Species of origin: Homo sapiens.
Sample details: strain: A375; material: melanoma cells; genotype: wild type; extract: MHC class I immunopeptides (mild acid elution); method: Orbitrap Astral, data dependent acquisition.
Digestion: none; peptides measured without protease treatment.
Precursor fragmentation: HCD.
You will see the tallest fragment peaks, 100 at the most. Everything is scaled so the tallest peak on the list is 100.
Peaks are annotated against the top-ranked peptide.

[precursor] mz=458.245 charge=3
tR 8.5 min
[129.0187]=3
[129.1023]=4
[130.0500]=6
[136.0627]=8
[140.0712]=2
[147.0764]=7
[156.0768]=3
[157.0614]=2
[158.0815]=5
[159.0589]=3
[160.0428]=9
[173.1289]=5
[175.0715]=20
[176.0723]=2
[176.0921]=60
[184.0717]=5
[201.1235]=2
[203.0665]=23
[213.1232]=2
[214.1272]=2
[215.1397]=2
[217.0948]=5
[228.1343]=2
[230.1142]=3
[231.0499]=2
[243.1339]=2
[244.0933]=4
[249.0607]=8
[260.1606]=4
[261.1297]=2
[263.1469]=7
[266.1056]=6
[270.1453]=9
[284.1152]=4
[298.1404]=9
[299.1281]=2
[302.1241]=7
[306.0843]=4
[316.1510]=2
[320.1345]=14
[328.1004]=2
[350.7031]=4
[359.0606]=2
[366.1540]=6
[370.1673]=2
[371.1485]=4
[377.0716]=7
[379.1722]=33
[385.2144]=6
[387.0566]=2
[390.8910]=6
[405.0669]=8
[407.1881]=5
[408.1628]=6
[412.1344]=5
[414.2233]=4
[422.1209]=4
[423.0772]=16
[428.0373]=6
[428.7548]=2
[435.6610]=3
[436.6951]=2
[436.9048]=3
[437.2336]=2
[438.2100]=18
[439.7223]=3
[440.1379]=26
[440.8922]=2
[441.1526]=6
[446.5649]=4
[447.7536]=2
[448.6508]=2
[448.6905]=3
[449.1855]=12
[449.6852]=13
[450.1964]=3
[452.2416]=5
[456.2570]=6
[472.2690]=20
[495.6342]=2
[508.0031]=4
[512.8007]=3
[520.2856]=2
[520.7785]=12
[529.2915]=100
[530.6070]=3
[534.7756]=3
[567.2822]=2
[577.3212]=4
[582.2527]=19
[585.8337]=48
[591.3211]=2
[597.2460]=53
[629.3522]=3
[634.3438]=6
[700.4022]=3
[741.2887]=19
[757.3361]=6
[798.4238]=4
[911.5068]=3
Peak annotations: 147.0764 y1 +Q, 260.1606 y2 +L, 700.4022 y6, 350.7031 y6²⁺, 428.7548 y7²⁺ +R, 472.2690 y8²⁺ +S, 529.2915 y9²⁺ +N, 585.8337 y10²⁺ +I, 390.8910 y10³⁺, 629.3522 y11²⁺ +S, 203.0665 b2 +DS, 316.1510 b3 +I, 130.0500 y1-NH3, 243.1339 y2-NH3, 520.2856 y9-H2O²⁺, 520.7785 y9-NH3²⁺, 577.3212 y10-NH3²⁺, 298.1404 b3-H2O, 175.0715 a2, 452.2416 p-H2O³⁺
Peptide call: DSINSRPSQKLQ, probability 99%
Modifications: none | Molecular formula: C56H97N19O21 | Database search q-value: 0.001 | Observed mass: 1371.713 Da | Order taken from the database: P7-K10